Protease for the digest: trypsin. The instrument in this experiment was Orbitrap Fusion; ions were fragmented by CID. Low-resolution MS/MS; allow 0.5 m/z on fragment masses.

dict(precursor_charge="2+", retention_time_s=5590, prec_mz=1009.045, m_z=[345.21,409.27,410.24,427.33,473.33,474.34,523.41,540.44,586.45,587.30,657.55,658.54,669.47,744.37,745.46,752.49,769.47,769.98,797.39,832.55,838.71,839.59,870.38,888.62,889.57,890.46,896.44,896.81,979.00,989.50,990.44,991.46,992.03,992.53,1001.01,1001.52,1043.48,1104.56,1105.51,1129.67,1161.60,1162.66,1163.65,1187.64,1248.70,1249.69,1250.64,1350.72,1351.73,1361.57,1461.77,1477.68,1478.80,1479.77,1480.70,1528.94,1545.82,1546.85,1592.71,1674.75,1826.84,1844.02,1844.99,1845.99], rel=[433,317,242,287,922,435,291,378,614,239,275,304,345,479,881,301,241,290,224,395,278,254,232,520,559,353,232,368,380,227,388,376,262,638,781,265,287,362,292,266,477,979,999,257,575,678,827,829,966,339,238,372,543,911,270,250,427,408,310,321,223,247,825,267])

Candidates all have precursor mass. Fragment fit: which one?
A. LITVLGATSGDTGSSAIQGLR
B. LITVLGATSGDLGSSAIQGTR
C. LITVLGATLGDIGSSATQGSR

The answer is A, LITVLGATSGDTGSSAIQGLR.

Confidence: 99%
Peak assignments:
y3	345.21
y4	473.33
y5	586.45
y6	657.55
y7	744.37
y9	888.62
y10	989.50
y11	1104.56
y12	1161.60
y13	1248.70
y16	1477.68
b4	427.33
b5	540.44
b8	769.47
b12	1129.67
b4-H2O	409.27
b5-NH3	523.41
y5 M+1	587.30
y11 M+1	1105.51